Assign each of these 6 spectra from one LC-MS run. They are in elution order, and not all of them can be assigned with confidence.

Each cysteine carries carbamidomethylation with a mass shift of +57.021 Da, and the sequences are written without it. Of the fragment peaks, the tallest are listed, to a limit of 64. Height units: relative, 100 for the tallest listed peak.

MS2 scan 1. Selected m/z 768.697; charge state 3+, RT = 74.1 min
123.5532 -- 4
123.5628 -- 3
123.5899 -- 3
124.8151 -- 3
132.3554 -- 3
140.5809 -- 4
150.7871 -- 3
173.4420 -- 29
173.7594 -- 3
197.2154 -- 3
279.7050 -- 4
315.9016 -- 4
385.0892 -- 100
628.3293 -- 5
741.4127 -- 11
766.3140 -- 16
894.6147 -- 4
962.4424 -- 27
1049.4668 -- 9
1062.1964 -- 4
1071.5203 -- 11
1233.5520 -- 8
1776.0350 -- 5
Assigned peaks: 628.3293 -> b6, 741.4127 -> b7, 766.3140 -> y6, 962.4424 -> y8, 1049.4668 -> y9, 1233.5520 -> y11
Matches: {"KLGN[+0.9840]DVISQDPSSPVSCNTER": "moderate"}

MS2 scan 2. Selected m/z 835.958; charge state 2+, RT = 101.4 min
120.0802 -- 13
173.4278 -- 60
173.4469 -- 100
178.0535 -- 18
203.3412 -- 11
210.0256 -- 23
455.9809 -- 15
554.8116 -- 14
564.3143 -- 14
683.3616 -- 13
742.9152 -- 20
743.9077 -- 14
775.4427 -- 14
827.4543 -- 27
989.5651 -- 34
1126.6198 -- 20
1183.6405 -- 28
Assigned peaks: 554.8116 -> y10-H2O++, 742.9152 -> y14++, 775.4427 -> y7, 827.4543 -> p-NH3++, 989.5651 -> y9, 1126.6198 -> y10, 1183.6405 -> y11
Matches: {"SVTSLGHTLVESALTR": "strong"}

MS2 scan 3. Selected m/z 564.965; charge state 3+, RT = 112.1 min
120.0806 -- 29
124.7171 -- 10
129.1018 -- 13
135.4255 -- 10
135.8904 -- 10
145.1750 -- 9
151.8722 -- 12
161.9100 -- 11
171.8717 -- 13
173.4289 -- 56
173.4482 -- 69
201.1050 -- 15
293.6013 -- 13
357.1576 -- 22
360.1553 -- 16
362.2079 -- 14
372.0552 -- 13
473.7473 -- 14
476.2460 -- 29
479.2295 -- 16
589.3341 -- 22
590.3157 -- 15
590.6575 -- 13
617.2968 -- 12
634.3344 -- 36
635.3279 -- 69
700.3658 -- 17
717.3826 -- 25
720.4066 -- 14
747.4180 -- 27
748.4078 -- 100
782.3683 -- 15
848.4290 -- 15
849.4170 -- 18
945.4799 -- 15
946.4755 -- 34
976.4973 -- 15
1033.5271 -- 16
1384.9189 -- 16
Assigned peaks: 120.0806 -> immonium F, 129.1018 -> y1-H2O, 357.1576 -> PMQ internal, 360.1553 -> PFN[+0.9840] internal, 362.2079 -> y3, 476.2460 -> y4, 589.3341 -> y5, 617.2968 -> b5-H2O, 635.3279 -> b5, 700.3658 -> y6-NH3, 717.3826 -> y6, 720.4066 -> a6, 748.4078 -> b6, 848.4290 -> y7, 945.4799 -> y8, 976.4973 -> b8
Matches: {"KPFN[+0.9840]FLPMQINTNK": "strong"}

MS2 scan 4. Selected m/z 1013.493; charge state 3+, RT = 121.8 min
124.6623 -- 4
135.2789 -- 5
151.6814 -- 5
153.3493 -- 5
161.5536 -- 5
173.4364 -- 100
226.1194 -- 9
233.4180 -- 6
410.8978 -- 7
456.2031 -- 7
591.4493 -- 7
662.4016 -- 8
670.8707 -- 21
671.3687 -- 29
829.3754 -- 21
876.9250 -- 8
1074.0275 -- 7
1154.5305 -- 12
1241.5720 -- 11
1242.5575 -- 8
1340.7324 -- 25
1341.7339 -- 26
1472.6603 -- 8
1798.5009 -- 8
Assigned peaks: 662.4016 -> y5, 670.8707 -> y11++, 671.3687 -> y11++ isotope, 829.3754 -> b7, 1154.5305 -> b10, 1241.5720 -> b11, 1340.7324 -> y11, 1341.7339 -> y11 isotope
Matches: {"ERGDEELPLDSPQCAPPQIQDQVFLR with an M+1 precursor": "weak"}

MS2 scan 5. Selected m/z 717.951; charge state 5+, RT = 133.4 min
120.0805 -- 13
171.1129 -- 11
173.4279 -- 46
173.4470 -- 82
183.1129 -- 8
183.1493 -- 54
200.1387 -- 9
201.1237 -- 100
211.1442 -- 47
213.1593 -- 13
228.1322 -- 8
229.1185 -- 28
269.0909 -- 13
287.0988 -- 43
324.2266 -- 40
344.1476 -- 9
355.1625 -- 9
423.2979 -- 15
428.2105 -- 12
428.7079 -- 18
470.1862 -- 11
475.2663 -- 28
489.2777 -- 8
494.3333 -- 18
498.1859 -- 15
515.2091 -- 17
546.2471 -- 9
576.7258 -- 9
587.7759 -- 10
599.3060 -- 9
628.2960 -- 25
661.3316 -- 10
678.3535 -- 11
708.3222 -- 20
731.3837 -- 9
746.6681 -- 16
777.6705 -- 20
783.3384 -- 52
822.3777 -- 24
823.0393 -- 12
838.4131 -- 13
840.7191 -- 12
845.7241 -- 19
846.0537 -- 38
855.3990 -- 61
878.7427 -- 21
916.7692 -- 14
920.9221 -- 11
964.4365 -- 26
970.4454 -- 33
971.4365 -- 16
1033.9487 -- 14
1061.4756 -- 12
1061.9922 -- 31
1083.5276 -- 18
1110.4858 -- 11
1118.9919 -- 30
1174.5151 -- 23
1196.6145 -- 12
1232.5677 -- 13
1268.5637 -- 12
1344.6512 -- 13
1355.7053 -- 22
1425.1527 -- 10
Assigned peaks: 120.0805 -> immonium F, 171.1129 -> VA internal, 183.1493 -> IP-CO internal, 201.1237 -> a2, 211.1442 -> IP internal, 213.1593 -> LV internal, 229.1185 -> b2, 287.0988 -> DGN internal, 344.1476 -> b3, 423.2979 -> PLLV internal, 428.2105 -> y8++, 428.7079 -> y8++ isotope, 475.2663 -> y4, 494.3333 -> PLLVA internal, 498.1859 -> b5-NH3, 515.2091 -> b5, 628.2960 -> b6, 661.3316 -> y6, 708.3222 -> b7-NH3, 845.7241 -> y23+++, 846.0537 -> y23+++ isotope, 855.3990 -> y8, 878.7427 -> y24+++, 920.9221 -> y16++, 964.4365 -> y17++, 970.4454 -> y9, 1061.4756 -> y19++, 1083.5276 -> y10, 1110.4858 -> y20-NH3++, 1118.9919 -> y20++, 1174.5151 -> y21-NH3++, 1196.6145 -> y11, 1232.5677 -> y22++
Matches: {"DLDGNIPLLVAVQN[+0.9840]GHSEACHFLLDHGADVNSR with an M+1 precursor": "strong"}

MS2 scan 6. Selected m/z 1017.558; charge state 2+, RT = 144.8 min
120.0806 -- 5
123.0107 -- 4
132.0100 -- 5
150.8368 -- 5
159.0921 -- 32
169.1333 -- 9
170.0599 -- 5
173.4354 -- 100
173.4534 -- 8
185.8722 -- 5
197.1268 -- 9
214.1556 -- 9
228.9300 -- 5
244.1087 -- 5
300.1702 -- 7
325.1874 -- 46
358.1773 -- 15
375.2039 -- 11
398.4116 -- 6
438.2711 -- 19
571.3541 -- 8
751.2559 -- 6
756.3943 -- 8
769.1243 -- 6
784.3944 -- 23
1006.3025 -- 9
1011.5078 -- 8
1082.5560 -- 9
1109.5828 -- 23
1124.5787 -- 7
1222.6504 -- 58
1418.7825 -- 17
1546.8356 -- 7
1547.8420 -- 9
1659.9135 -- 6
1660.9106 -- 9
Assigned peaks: 120.0806 -> immonium F, 159.0921 -> immonium W, 325.1874 -> PVQ internal, 375.2039 -> y3, 438.2711 -> IPVQ internal, 784.3944 -> b7, 1109.5828 -> b10, 1222.6504 -> b11, 1418.7825 -> b13, 1546.8356 -> b14, 1547.8420 -> b14 isotope, 1659.9135 -> b15, 1660.9106 -> b15 isotope
Matches: {"VSFVDVHPEVIPVQLWGL": "strong"}

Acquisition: The sample is from Mus musculus. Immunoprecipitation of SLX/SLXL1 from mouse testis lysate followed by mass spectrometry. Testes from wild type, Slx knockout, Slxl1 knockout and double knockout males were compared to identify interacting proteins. Sample details: material: testis lysate; treatment: SLX/SLXL1 antibody immunoprecipitation. Proteins were proteolysed with trypsin. MS2 fragmentation method: HCD.